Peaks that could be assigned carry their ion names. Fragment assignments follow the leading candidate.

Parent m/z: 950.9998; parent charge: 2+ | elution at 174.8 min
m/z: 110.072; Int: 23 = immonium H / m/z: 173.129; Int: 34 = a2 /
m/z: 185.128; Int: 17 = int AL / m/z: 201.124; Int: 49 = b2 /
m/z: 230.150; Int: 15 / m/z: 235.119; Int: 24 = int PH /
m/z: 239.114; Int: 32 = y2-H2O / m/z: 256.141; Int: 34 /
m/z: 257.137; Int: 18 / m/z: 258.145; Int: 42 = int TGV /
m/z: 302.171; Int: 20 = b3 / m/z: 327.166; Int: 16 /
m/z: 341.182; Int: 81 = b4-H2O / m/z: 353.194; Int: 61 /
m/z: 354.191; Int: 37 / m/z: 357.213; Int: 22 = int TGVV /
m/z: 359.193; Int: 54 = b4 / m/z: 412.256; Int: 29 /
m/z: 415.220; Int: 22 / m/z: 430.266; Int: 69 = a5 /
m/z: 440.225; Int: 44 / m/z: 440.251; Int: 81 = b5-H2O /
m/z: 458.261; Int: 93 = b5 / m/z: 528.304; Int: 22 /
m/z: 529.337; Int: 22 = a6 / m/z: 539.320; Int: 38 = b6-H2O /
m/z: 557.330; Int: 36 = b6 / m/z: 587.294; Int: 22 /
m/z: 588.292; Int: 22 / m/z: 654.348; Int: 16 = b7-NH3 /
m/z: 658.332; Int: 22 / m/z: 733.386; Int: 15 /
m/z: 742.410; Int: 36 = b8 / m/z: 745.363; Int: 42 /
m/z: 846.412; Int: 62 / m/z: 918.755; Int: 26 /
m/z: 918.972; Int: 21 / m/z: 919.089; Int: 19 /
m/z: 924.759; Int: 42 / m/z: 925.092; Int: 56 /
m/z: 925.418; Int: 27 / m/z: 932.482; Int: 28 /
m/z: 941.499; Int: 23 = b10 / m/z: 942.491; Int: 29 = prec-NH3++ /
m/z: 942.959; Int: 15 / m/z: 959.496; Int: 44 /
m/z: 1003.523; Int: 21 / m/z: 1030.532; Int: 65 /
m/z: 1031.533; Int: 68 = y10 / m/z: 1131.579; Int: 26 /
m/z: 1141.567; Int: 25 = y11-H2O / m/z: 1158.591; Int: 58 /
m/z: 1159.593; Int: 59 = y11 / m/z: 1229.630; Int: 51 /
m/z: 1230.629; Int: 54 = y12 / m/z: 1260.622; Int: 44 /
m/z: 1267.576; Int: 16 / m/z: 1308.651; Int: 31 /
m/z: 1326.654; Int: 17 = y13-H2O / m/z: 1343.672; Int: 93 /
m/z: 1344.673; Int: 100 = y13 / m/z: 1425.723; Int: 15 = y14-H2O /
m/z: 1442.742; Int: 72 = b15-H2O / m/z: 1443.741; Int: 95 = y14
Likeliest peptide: SLTGVVNAQALTSAFSPHT
Estimated confidence: 0.90
Modifications: none | Monoisotopic mass: 1899.9690 Da | Bond coverage: 9 of 18 | Protein: D-3-phosphoglycerate dehydrogenase (PHGDH, O43175) | Residues: 311-329 | Neutral mass: 1899.985 Da

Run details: The sample material stems from Homo sapiens. Experimental condition: material: cells; strain: 143B.TK- and its rho0 derivative (mixed); method: SILAC labelling, Q Exactive; silac mix: rho0 cells versus parental 143B.TK- cells. Method used for fragmentation: HCD.